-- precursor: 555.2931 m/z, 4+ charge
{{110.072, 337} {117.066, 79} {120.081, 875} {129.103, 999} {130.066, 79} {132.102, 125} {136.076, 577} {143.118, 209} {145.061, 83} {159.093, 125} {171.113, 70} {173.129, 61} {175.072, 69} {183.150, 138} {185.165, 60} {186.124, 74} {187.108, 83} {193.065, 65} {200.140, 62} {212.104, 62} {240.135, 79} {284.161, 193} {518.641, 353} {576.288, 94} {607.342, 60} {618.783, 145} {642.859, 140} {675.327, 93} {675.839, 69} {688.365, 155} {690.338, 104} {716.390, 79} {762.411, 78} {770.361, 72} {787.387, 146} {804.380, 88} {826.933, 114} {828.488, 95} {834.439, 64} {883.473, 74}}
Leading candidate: KQVLEPSFRQAFPNTNRW (prob. 90%)
Mods: none
Calculated monoisotopic mass: 2217.1443 Da
Matched intensity: 27%
Backbone bonds with an ion: 5 of 17
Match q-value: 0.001
What each peak is:
120.081 → b2-H2O++
787.387 → y6+
642.859 → b11++
159.093 → imm. W
690.338 → y5+
576.288 → y4+
240.135 → b2-NH3+
716.390 → b12++
770.361 → y6-NH3+
607.342 → b10++

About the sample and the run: The study covers Escherichia coli and Homo sapiens. The sample: strain: A549; material: cells. No protease digestion was performed before the peptides were measured. Data were collected with HCD fragmentation on Orbitrap Exploris 480.